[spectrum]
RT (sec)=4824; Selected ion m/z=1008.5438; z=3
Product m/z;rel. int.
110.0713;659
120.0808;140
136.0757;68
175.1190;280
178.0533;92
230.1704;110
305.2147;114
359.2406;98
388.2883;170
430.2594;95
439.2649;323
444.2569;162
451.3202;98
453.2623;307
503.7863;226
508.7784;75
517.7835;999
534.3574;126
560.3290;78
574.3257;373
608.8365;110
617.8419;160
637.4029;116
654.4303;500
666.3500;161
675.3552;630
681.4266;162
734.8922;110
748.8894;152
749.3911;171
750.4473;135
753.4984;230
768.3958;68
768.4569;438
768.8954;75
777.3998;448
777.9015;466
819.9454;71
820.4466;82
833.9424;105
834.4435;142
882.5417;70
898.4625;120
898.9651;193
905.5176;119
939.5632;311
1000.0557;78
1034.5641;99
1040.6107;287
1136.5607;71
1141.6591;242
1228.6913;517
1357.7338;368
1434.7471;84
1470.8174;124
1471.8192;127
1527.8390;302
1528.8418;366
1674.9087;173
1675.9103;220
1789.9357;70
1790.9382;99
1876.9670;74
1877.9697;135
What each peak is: 110.0713 Imm-H, 120.0808 Imm-F, 175.1190 y1, 305.2147 intact tag, 359.2406 y3, 444.2569 b5-H2O++, 453.2623 b5++, 508.7784 b6-H2O++, 517.7835 b6++, 534.3574 b2, 574.3257 b7++, 608.8365 b8-H2O++, 617.8419 b8++, 637.4029 y6-NH3, 654.4303 y6, 666.3500 b9-H2O++, 675.3552 b9++, 681.4266 b3, 748.8894 b10++, 749.3911 b10++ 13C, 750.4473 b4-H2O, 753.4984 y7, 768.3958 b11-H2O++, 768.4569 b4, 768.8954 b11-H2O++ 13C, 777.3998 b11++, 777.9015 b11++ 13C, 833.9424 b12++, 834.4435 b12++ 13C, 882.5417 y8, 898.4625 b13++, 898.9651 b13++ 13C, 905.5176 b5, 939.5632 y9, 1034.5641 b6, 1040.6107 y10, 1141.6591 y11, 1228.6913 y12, 1357.7338 y13, 1470.8174 y14, 1471.8192 y14 13C, 1527.8390 y15, 1528.8418 y15 13C, 1674.9087 y16, 1675.9103 y16 13C, 1789.9357 y17, 1790.9382 y17 13C, 1876.9670 y18, 1877.9697 y18 13C
Top hit: [TMTpro]-KTFSHELSDFGLESTTGEVPVVAIR
Confidence in the match: 95%
Also possible: K[TMTpro]TFSHELSDFGLESTTGEVPVVAIR [5%]
Modified residues: a TMTpro tag on the N-terminus | Molecular formula: C129[13C]7H216N32[15N]2O43 | Share of listed intensity explained: 87% | Cleavages seen: 20 of 24 | Source protein: Protein disulfide-isomerase A3 (Pdia3, P27773) | Location: 305-329 | Taxon: Mus musculus | Residues whose order the peaks leave open: K1-T2, P20-V22, A23-I24

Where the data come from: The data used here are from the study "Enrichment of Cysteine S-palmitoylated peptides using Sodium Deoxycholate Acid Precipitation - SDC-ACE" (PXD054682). The study's record names Acyrthosiphon pisum and Mus musculus. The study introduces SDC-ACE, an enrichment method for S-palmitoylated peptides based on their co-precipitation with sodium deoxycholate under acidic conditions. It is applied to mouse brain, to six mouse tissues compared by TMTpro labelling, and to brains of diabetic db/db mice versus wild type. The peptides result from digestion with trypsin. The experiment used HCD for fragmentation.